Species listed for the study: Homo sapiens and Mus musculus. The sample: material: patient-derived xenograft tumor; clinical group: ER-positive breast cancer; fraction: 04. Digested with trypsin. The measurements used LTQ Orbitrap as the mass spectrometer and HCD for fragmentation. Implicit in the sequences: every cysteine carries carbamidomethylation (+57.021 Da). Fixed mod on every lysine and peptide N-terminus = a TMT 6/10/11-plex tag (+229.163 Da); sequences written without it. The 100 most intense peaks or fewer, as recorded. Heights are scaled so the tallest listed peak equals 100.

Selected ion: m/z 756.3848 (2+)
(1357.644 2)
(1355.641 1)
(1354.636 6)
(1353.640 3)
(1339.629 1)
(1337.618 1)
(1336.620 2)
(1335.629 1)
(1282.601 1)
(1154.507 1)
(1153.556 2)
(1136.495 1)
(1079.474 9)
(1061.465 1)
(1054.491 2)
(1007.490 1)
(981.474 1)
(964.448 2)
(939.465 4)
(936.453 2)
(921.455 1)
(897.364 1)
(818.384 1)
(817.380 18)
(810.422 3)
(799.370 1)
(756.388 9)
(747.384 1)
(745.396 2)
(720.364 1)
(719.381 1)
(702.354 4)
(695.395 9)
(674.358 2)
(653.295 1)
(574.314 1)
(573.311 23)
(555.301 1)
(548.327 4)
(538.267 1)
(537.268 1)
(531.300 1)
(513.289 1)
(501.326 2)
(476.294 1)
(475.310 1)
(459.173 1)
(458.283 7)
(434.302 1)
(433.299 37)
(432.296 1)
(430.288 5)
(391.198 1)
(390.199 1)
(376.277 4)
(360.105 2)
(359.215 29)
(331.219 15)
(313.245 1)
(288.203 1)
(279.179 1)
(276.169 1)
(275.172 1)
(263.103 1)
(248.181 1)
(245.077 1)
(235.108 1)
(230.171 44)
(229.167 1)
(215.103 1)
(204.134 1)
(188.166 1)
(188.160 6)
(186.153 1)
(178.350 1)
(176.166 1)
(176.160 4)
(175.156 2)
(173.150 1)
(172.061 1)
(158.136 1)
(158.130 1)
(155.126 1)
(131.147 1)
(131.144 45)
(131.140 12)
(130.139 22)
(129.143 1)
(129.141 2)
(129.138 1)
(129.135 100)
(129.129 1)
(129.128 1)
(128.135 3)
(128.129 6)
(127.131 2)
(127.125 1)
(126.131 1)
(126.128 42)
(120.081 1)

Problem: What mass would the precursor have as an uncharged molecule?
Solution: M = (m/z − 1.00728) × 2 = 1510.755 Da.

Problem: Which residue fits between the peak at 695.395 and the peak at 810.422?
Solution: The residue matching the gap of 115.027 is aspartate (D), residue mass 115.027.

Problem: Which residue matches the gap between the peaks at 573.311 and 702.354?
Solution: The step is 129.043; glutamate (E) has residue mass 129.043 and matches it.

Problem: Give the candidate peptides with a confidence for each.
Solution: EVDEDFDGK - 99%

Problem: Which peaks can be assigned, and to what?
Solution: 129.135 reporter; 131.144 reporter; 230.171 tag ion; 126.128 reporter; 433.299 y2; 359.215 b1; 573.311 b3; 130.139 reporter; 817.380 b5; 331.219 a1; 131.140 reporter; 756.388 precursor++; 1079.474 b7; 695.395 y4; 458.283 b2; 128.129 reporter; 430.288 a2; 702.354 b4; 548.327 y3; 376.277 y1; 939.465 y6; 128.135 reporter; 810.422 y5; 1054.491 y7; 674.358 a4; 1153.556 y8; 129.141 reporter; 964.448 b6; 936.453 a6; 360.105 internal DED; 127.131 reporter; 245.077 internal DE; 921.455 y6-H2O; 1136.495 b8; 129.138 reporter; 215.103 internal VD; 131.147 reporter; 120.081 Imm-F; 799.370 b5-H2O; 459.173 internal VDED; 129.129 reporter; 127.125 reporter; 1061.465 b7-H2O; 747.384 precursor-H2O++; 818.384 b5 isotope; 126.131 reporter; 129.128 reporter; 434.302 y2 isotope; 129.143 reporter; 574.314 b3 isotope; 263.103 internal DF; 235.108 internal DF-CO; 531.300 y3-NH3; 555.301 b3-H2O

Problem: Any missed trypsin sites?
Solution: Missed cleavages: none.

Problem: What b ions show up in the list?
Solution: b1, b2, b3, b4, b5, b6, b7 and b8.

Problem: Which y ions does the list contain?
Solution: y1, y2, y3, y4, y5, y6, y7 and y8.